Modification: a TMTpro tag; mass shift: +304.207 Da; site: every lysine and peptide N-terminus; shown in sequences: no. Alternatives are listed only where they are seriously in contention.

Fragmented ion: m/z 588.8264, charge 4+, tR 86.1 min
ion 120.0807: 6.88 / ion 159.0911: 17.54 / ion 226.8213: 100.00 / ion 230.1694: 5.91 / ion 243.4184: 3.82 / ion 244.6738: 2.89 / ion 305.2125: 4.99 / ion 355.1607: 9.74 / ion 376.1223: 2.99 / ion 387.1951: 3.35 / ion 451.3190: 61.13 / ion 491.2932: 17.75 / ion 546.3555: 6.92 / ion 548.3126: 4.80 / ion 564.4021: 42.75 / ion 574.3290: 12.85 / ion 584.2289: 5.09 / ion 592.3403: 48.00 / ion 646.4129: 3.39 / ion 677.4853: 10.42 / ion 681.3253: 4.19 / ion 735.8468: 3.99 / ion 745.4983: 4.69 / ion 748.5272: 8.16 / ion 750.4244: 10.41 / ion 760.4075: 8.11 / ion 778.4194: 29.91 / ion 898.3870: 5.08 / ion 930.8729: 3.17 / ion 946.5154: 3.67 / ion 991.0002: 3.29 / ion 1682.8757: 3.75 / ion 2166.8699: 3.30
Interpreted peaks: [(451.3190, "y1"), (564.4021, "y2"), (677.4853, "y3"), (748.5272, "y4"), (491.2932, "b1"), (592.3403, "b2"), (778.4194, "b3"), (946.5154, "b5"), (574.3290, "b2-18"), (760.4075, "b3-18"), (750.4244, "a3"), (355.1607, "int(PAGE)"), (584.2289, "int(PAGEND)"), (159.0911, "imm W"), (305.2125, "intact tag")]
Assignment: WTWPAGENDGSVALLK (confidence 99%)
Molecular formula: C96[13C]14H168N22[15N]4O30; Calculated mass: 2351.2771 Da; Intensity explained: 63%; Measured neutral mass: 2351.276 Da; Order not fixed by the main ion series: P4-A5, G6-V12

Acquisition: Protein digestion was performed with trypsin. Mass spectrometer: Orbitrap Fusion Lumos.